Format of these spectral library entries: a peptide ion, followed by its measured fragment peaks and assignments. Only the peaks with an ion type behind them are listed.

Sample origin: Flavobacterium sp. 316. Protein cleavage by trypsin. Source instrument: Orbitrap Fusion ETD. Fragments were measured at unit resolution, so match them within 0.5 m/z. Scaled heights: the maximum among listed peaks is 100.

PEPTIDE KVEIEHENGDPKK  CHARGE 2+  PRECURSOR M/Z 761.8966
```
129.1 67 (y1-H2O)
147.2 6 (y1)
275.2 17 (y2)
372.3 100 (y3)
373.3 16 (y3 iso1)
442.5 6 (a4)
599.3 5 (b5)
641.3 7 (y6-NH3)
736.5 7 (b6)
787.5 5 (y7)
847.5 8 (b7-H2O)
924.5 16 (y8)
925.4 4 (y8 iso1)
979.5 10 (b8)
980.6 5 (b8 iso1)
1053.6 5 (y9)
1133.6 5 (b10-H2O)
1151.6 62 (b10)
1152.5 48 (b10 iso1)
1166.7 5 (y10)
1295.7 7 (y11)
```
Estimated confidence: 99%

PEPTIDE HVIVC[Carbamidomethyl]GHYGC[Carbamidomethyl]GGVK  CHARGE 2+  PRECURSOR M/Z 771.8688
```
129.3 15 (y1-H2O)
136.0 4 (imm(Y))
147.2 11 (y1)
209.2 100 (a2)
237.1 63 (b2)
332.2 36 (b3-H2O)
350.3 21 (b3)
351.2 6 (b3 iso1)
360.3 6 (y4)
449.4 7 (b4)
520.2 5 (y5)
577.4 16 (y6)
578.4 8 (y6 iso1)
703.5 4 (y13^2)
740.4 11 (y7)
785.4 6 (b7-H2O)
803.4 7 (b7)
877.5 6 (y8)
878.4 3 (y8 iso1)
934.5 8 (y9)
1094.5 10 (y10)
1193.6 9 (y11)
1288.6 3 (y12-H2O)
1306.6 19 (y12)
1307.7 18 (y12 iso1)
```
Estimated confidence: 99%

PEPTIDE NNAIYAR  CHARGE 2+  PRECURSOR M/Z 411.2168
```
136.2 100 (imm(Y))
157.1 16 (y1-H2O)
158.1 24 (y1-NH3)
175.2 95 (y1)
201.2 8 (a2)
212.2 37 (b2-NH3)
229.1 65 (b2)
246.2 31 (y2)
283.1 16 (b3-NH3)
300.2 17 (b3)
392.2 27 (y3-NH3)
522.4 74 (y4)
523.3 18 (y4 iso1)
593.4 51 (y5)
594.4 15 (y5 iso1)
707.5 22 (y6)
```
Estimated confidence: 98%